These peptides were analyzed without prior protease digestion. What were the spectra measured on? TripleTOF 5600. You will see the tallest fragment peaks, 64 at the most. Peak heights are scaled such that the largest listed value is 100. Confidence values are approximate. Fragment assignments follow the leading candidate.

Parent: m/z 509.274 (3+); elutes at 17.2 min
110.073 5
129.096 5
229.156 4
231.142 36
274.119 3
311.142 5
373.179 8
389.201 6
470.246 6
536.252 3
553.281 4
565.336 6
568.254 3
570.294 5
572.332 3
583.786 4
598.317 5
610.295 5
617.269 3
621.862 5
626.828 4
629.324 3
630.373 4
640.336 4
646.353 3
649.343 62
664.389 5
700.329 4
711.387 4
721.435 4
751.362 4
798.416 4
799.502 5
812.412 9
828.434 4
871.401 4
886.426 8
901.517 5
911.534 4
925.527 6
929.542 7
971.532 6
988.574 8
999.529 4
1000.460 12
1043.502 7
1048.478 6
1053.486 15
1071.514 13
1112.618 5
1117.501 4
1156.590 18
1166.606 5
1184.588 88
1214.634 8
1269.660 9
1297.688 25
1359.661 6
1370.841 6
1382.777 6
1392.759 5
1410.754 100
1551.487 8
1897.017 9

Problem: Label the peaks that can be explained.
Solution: 229.156 [y2]; 373.179 [b3]; 598.317 [b5]; 871.401 [b8]; 1000.460 [b9]; 1071.514 [b10]; 536.252 [b10^2]; 1184.588 [b11]; 1297.688 [b12]; 649.343 [b12^2]; 1410.754 [b13]; 1053.486 [b10-18]; 1166.606 [b11-18]; 583.786 [b11-18^2]; 640.336 [b12-18^2]; 1392.759 [b13-18]; 1043.502 [a10]; 1156.590 [a11]; 1269.660 [a12]; 1382.777 [a13]

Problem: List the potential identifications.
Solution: KDEPKSGEEALIIP
ID confidence: very high, 99%
Could also be: none in contention

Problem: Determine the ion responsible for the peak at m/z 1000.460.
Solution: The signal at m/z 1000.460 is annotated b9: the first 9 residues (KDEPKSGEE), charge 1+.

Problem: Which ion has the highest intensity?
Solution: The identity of the m/z 1410.754 peak is b13: the first 13 residues (KDEPKSGEEALII), charge 1+.

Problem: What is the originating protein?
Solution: Integral membrane protein 2B (ITM2B, Q9Y287), residues 17 to 30.